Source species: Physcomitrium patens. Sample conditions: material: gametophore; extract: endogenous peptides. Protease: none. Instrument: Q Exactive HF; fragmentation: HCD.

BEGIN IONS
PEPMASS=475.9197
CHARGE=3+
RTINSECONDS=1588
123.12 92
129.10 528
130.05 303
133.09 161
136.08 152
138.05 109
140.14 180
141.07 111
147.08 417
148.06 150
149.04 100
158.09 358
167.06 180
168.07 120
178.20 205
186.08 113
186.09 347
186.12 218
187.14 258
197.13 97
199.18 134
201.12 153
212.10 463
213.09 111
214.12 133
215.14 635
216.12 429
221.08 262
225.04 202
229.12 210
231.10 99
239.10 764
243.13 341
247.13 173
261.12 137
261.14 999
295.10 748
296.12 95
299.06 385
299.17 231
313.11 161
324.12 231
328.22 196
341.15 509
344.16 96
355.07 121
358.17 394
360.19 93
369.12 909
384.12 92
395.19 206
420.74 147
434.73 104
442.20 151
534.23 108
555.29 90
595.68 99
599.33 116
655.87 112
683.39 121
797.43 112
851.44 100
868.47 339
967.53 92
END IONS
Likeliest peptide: NALNAAKNAVTPNQ, probability 0.99
Theoretical neutral mass: 1424.7372 Da; Backbone bonds with an ion: 10 of 13; Protein's organism: Physcomitrium patens; Precursor neutral mass: 1424.737 Da; Stretches of unproven order: N1-A2, N4-A6
Peak labels: 147.08 is y1, 261.12 is y2, 358.17 is y3, 186.09 is b2, 299.17 is b3, 555.29 is b6, 683.39 is b7, 797.43 is b8, 868.47 is b9, 434.73 is b9++, 967.53 is b10, 130.05 is y1-NH3, 341.15 is y3-NH3, 442.20 is y4-NH3, 851.44 is b9-NH3, 158.09 is a2